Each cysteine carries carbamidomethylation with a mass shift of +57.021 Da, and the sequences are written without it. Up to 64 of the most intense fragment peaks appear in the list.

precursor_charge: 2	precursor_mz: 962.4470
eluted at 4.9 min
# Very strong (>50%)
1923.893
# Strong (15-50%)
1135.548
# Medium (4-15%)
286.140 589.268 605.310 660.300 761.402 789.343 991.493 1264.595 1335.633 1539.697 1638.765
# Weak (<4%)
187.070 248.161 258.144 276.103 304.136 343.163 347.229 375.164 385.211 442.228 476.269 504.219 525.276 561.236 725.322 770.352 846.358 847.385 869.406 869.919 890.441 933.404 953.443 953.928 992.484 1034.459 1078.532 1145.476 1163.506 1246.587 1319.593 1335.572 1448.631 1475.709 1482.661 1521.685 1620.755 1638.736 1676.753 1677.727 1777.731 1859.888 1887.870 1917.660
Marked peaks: 248.161 -> y2; 347.229 -> y3; 476.269 -> y4; 605.310 -> y5; 761.402 -> y7; 890.441 -> y8; 991.493 -> y9; 1078.532 -> y10; 1135.548 -> y11; 1264.595 -> y12; 1335.633 -> y13; 1482.661 -> y14; 1539.697 -> y15; 770.352 -> y15(2+); 1638.765 -> y16; 869.406 -> y17(2+); 187.070 -> b2; 286.140 -> b3; 385.211 -> b4; 442.228 -> b5; 589.268 -> b6; 660.300 -> b7; 789.343 -> b8; 846.358 -> b9; 933.404 -> b10; 1034.459 -> b11; 1163.506 -> b12; 1319.593 -> b14; 1448.631 -> b15; 1676.753 -> b17; 1246.587 -> y12-H2O; 1521.685 -> y15-H2O; 1620.755 -> y16-H2O; 1145.476 -> b12-H2O; 258.144 -> a3; 953.443 -> precursor-H2O(2+); 953.928 -> precursor-NH3(2+); 1923.893 -> precursor; 276.103 -> int GM[+15.9949]A
Sequences that fit:
* DAVVGM[+15.9949]AEGSTEGVEEVTK (very strong)
Modifications: oxidation on M6 | Chemical formula: C78H130N20O34S | Calculated monoisotopic mass: 1922.8779 Da | Cleavages seen: 15 of 18 | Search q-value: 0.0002 | Residues whose order the peaks leave open: D1-A2, G13-V14, T18-K19

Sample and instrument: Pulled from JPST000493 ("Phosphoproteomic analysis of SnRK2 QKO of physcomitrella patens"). The sample: organism: Physcomitrella patens. Enzyme used for proteolysis: trypsin. Mass spectrometer used: TripleTOF 5600.